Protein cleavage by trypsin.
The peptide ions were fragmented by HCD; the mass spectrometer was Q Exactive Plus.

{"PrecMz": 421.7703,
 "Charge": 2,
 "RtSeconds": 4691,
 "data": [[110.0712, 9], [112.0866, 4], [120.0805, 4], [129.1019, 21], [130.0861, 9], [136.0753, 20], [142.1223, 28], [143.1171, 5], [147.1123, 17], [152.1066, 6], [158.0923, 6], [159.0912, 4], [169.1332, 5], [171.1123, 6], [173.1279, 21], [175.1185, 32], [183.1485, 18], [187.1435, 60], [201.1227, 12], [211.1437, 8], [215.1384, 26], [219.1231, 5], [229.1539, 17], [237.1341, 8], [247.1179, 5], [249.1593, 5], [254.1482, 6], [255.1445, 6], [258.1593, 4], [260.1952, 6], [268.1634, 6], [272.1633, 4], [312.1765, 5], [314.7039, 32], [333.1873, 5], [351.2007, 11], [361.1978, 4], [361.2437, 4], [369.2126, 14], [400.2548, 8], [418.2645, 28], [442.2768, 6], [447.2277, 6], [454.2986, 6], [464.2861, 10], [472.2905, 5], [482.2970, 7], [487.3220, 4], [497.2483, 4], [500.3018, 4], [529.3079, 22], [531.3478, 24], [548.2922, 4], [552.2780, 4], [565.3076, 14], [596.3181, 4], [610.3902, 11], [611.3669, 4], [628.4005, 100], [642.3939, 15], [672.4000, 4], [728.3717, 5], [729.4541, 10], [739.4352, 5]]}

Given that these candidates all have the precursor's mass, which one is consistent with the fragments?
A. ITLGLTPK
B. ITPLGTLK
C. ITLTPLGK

Pick B, ITPLGTLK. Matching b and y ions: 6 for A, 10 for B and 6 for C.

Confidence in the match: 0.99
Identified fragments: y1-H2O (129.1019), y1-NH3 (130.0861), internal-LG-CO (143.1171), y1 (147.1123), internal-LG (171.1123), internal-PL-CO (183.1485), a2 (187.1435), y4-NH3²⁺ (201.1227), internal-PL (211.1437), b2 (215.1384), y2 (260.1952), internal-PLG (268.1634), y6²⁺ (314.7039), y3 (361.2437), internal-TPLG (369.2126), y4-H2O (400.2548), y4 (418.2645), a5 (454.2986), b5-H2O (464.2861), b5 (482.2970), y5 (531.3478), y6-H2O (610.3902), y6 (628.4005), y7 (729.4541)